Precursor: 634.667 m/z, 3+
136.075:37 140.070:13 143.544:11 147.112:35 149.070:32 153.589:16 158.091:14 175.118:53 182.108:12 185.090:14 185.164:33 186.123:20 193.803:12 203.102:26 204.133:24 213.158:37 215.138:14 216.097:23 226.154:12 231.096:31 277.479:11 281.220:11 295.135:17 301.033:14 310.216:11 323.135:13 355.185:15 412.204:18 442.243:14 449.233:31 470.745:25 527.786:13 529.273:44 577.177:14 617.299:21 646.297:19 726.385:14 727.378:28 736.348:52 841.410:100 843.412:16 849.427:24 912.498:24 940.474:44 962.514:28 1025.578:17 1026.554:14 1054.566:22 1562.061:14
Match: RVADSPTNVLITGESGTGK 0.99
Modified residues: none
Molecular formula: C79H136N24O30
Bonds covered: 10 of 18
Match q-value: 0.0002
Source protein: Transcriptional regulatory protein ZraR (zraR, A0A0K2GHG5)
Position in protein: 164-182
Taxon: Nitrospira moscoviensis
Observed mass: 1900.979 Da
Residues whose order the peaks leave open: R1-D4, P6-T7, T12-E14, S15-T17
Peak identities:
136.075 37 ?
140.070 13 ?
143.544 11 ?
147.112 35 y1
149.070 32 ?
153.589 16 ?
158.091 14 ?
175.118 53 ?
182.108 12 ?
185.090 14 SP internal
185.164 33 VL-CO internal
186.123 20 y2-H2O
193.803 12 ?
203.102 26 ?
204.133 24 y2
213.158 37 VL internal
215.138 14 IT internal
216.097 23 TN internal
226.154 12 ?
231.096 31 ?
277.479 11 ?
281.220 11 ?
295.135 17 ?
301.033 14 ?
310.216 11 ?
323.135 13 ?
355.185 15 b7-H2O++
412.204 18 b8-H2O++
442.243 14 b4
449.233 31 y5
470.745 25 b9++
527.786 13 ?
529.273 44 b5
577.177 14 ?
617.299 21 y7-H2O
646.297 19 ?
726.385 14 ?
727.378 28 b7
736.348 52 y8
841.410 100 b8
843.412 16 ?
849.427 24 y9
912.498 24 ?
940.474 44 b9
962.514 28 y10
1025.578 17 ?
1026.554 14 ?
1054.566 22 ?
1562.061 14 ?

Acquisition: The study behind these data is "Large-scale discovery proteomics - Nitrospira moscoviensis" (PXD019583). The sample was sourced from Nitrospira moscoviensis. Experimental condition: run type: fraction series; strain: M-1; genome: NZ_CP011801.1; material: cells; medium: NOB mineral salts medium with nitrite; setting: membrane bioreactor, steady state; extract: soluble protein fraction, high pH reversed-phase fractionated; fraction: high pH fraction 3. Proteolytic enzyme: trypsin. The spectra were recorded on Q Exactive.